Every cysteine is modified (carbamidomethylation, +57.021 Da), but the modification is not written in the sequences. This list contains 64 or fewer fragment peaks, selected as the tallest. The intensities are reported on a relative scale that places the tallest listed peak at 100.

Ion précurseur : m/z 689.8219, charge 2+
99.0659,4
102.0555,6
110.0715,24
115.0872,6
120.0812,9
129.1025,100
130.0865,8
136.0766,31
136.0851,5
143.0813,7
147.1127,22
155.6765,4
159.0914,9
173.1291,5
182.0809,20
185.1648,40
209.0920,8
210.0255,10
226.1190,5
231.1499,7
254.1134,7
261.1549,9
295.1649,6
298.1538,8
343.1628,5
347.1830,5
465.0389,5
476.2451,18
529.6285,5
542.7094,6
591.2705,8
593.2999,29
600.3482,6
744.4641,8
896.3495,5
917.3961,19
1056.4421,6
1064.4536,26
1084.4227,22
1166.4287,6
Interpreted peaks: 120.0812 is imm F, 129.1025 is y1-H2O, 130.0865 is y1-NH3, 136.0766 is imm Y, 147.1127 is y1, 159.0914 is imm W, 261.1549 is y2, 298.1538 is b2-NH3, 476.2451 is y4, 591.2705 is y5, 917.3961 is y7
Best hit: KWFYYDSQNK
Assignment confidence: 99%
Mods: none | Chemical formula: C66H87N15O18 | Calculated monoisotopic mass: 1377.6354 Da | Error: -4.4 ppm | Explained intensity: 45% | Bonds covered: 5 of 9 | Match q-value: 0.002 | Protein: Chemotaxis protein CheV1 (cheV1, O24864) | Protein positions: 80-89 | Protein's organism: Helicobacter pylori | Measured neutral mass: 1377.629 Da

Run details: Sample conditions: organism: Helicobacter pylori. Protease: trypsin.